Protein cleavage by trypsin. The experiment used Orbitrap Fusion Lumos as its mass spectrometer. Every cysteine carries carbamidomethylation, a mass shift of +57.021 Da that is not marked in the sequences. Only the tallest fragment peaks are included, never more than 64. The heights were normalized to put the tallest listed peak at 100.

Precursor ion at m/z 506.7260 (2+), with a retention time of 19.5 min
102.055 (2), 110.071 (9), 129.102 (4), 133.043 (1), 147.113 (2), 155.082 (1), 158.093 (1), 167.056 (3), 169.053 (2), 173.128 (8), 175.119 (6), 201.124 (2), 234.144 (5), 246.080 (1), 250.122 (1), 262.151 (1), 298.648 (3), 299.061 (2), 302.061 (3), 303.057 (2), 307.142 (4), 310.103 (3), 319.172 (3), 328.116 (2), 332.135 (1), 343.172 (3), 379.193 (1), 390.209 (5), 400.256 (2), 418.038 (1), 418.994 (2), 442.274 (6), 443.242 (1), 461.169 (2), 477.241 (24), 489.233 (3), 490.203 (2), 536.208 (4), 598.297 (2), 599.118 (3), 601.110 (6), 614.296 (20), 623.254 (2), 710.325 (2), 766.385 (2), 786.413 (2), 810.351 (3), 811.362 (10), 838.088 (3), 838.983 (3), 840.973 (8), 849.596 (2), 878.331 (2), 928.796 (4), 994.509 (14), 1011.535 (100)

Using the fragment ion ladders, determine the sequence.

The 2+ precursor at m/z 506.7260 corresponds to a neutral mass of 1011.437 Da.

Beginning at water plus a proton (19.018), read the y ions from the C-terminus:
y1 175.119: +156.101 = R
y2 262.151: +87.032 = S
y3 319.172: +57.021 = G
y4 390.209: +71.037 = A
y5 477.241: +87.032 = S
y6 614.296: +137.055 = H
From: last y ion; to: whole peptide (MH+); difference: 398.15 = a gap of unknown composition

b-ion ladder, read starting at the N-terminus, from a single proton (1.007):
b(n) 328.116: +327.109 = a gap of unknown composition
b(n) 536.208: +208.092 = a gap that fits A + H (order open)

Between the cleavages of b 328.116 and y 614.296, by the precursor mass: 71.04 = A

Sequence with mass gaps: <327.109>AHSAGSR.

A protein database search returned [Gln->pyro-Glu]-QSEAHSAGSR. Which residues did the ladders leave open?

The gap of 327.109 is [Gln->pyro-Glu]-QSE, calculated 327.107.
Whole peptide: calculated 1011.437 Da, measured 1011.437.

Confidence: confident
Peak identities: 102.055 [imm E], 110.071 [imm H], 158.093 [y1-NH3], 175.119 [y1], 262.151 [y2], 298.648 [y6-H2O++], 310.103 [b3-H2O], 319.172 [y3], 328.116 [b3], 343.172 [y7++], 390.209 [y4], 477.241 [y5], 536.208 [b5], 614.296 [y6]